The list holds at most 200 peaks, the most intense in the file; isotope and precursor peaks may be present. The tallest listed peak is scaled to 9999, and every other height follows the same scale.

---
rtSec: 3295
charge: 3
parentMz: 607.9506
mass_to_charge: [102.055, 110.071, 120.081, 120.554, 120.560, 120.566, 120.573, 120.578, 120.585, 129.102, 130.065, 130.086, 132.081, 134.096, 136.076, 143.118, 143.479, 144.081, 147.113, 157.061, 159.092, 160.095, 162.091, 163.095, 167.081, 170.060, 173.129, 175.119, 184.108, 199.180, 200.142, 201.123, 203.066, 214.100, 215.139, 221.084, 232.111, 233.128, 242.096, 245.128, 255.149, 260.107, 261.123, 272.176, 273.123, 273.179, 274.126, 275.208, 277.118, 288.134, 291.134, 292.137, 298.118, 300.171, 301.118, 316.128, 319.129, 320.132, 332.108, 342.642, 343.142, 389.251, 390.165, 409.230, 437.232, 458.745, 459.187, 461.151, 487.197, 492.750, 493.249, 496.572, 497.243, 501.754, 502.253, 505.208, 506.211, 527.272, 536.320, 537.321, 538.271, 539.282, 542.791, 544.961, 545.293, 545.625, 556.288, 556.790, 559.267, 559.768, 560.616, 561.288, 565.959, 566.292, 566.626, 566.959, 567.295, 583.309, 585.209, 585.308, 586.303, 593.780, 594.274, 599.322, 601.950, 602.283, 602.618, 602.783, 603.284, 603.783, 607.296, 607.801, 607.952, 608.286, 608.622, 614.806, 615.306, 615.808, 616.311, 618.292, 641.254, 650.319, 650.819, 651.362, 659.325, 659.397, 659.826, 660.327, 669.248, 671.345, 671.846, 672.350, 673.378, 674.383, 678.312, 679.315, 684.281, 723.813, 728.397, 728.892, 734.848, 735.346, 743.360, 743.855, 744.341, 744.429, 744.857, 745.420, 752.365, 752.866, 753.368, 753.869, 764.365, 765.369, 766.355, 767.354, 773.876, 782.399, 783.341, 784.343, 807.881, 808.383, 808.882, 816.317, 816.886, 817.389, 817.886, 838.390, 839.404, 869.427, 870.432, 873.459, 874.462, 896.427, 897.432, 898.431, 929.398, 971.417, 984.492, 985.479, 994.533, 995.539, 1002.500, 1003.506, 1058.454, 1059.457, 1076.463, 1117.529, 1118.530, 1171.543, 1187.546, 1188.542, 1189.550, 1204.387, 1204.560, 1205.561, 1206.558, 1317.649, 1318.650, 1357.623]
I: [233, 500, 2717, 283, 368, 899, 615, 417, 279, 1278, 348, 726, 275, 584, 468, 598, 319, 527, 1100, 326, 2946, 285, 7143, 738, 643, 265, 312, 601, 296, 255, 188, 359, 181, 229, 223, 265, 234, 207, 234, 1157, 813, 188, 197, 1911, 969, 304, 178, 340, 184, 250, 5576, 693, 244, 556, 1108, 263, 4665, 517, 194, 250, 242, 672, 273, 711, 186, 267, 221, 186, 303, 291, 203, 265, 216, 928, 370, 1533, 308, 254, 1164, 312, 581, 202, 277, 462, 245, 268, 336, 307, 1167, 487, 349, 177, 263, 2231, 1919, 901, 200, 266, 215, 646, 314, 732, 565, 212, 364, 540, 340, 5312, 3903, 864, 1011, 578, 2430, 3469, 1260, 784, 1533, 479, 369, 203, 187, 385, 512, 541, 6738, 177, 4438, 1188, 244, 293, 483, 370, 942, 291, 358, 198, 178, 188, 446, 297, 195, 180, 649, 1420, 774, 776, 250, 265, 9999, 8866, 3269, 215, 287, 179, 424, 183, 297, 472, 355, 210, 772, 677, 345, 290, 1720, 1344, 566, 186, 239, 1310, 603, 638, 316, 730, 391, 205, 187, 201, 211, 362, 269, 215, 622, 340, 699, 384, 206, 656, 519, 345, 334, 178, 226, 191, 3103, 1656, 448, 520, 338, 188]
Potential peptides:
- (+42.01)-FEWLSDEEAHFNKK 75%
Assigned peaks: [(147.113, "y1"), (275.208, "y2"), (389.251, "y3"), (536.320, "y4"), (673.378, "y5"), (873.459, "y7"), (437.232, "y7^2"), (1002.500, "y8"), (501.754, "y8^2"), (1117.529, "y9"), (559.267, "y9^2"), (1204.560, "y10"), (602.783, "y10^2"), (1317.649, "y11"), (659.325, "y11^2"), (752.365, "y12^2"), (816.886, "y13^2"), (319.129, "b2"), (505.208, "b3"), (618.292, "b4"), (129.102, "y1-H2O"), (130.086, "y1-NH3"), (984.492, "y8-H2O"), (985.479, "y8-NH3"), (492.750, "y8-H2O^2"), (593.780, "y10-H2O^2"), (594.274, "y10-NH3^2"), (650.319, "y11-H2O^2"), (650.819, "y11-NH3^2"), (743.360, "y12-H2O^2"), (743.855, "y12-NH3^2"), (807.881, "y13-H2O^2"), (301.118, "b2-H2O"), (487.197, "b3-H2O"), (162.091, "a1"), (291.134, "a2"), (601.950, "prec-H2O^3"), (602.283, "prec-NH3^3"), (607.952, "prec^3"), (173.129, "internal LS-CO"), (201.123, "internal LS"), (203.066, "internal SD"), (272.176, "internal WL-CO"), (288.134, "internal EW-CO"), (298.118, "internal EW-H2O"), (300.171, "internal WL"), (316.128, "internal EW"), (332.108, "internal SDE"), (461.151, "internal SDEE"), (527.272, "internal HFNK"), (102.055, "immonium E"), (110.071, "immonium H"), (120.081, "immonium F"), (159.092, "immonium W"), (160.095, "immonium W iso1"), (163.095, "a1 iso1"), (273.179, "internal WL-CO iso1"), (292.137, "a2 iso1"), (320.132, "b2 iso1"), (493.249, "y8-H2O^2 iso1"), (502.253, "y8^2 iso1"), (506.211, "b3 iso1"), (537.321, "y4 iso1"), (559.768, "y9^2 iso1"), (602.618, "prec-NH3^3 iso1"), (603.284, "y10^2 iso1"), (603.783, "y10^2 iso2"), (608.286, "prec^3 iso1"), (608.622, "prec^3 iso2"), (659.826, "y11^2 iso1"), (660.327, "y11^2 iso2"), (674.383, "y5 iso1"), (752.866, "y12^2 iso1"), (753.368, "y12^2 iso2"), (753.869, "y12^2 iso3"), (808.383, "y13-H2O^2 iso1"), (808.882, "y13-H2O^2 iso2"), (817.389, "y13^2 iso1"), (817.886, "y13^2 iso2"), (874.462, "y7 iso1"), (1003.506, "y8 iso1"), (1118.530, "y9 iso1"), (1205.561, "y10 iso1"), (1206.558, "y10 iso2"), (1318.650, "y11 iso1")]

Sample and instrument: Sample source (organism): Caenorhabditis elegans. The sample: treatment: BS3 cross-linking; dose: 0.5 mM BS3; extract: in-gel trypsin digest of cross-linked bands. Enzymatic digestion was performed using trypsin. Spectra from Orbitrap Ascend.